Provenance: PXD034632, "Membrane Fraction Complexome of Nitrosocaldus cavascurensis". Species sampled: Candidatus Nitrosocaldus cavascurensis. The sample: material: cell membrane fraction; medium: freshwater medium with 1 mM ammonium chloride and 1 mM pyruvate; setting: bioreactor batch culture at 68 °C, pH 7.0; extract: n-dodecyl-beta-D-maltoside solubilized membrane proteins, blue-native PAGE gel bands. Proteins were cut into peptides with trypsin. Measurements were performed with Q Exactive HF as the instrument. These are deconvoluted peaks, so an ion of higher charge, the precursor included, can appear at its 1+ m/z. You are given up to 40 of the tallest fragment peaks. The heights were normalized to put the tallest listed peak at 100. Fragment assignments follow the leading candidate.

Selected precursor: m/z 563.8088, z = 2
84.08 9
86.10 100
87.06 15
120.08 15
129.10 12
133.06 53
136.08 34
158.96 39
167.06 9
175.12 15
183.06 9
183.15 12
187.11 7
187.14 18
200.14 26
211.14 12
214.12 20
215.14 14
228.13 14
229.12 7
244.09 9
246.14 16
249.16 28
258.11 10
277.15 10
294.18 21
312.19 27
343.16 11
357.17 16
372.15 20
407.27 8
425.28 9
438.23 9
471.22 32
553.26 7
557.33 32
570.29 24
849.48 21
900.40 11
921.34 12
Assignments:
ion	m/z
y1+	133.06
y2+	246.14
y5+	557.33
b2+	214.12
b3+	343.16
b4+	471.22
b5+	570.29
y2-H2O+	228.13
y2-NH3+	229.12
b5-NH3+	553.26
internal PIT-H2O	294.18
internal PIT	312.19
internal NEQ	372.15
internal PITL	425.28
L/I immonium	86.10
N immonium	87.06
Assignment: VNEQVPITLN (firm)
PTMs: none | Chemical formula: C49H83N13O17 | Monoisotopic mass: 1125.6030 Da | Precursor error: +0.1 ppm | Intensity explained: 53% | Backbone bonds with an ion: 6 of 9 | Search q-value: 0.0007 | Protein: Uncharacterized protein (NCAV_1162, A0A2K5ARU7) | Measured neutral mass: 1125.603 Da | Specificity: one end was not made by the enzyme | Residues whose order the peaks leave open: V1-N2, P6-T8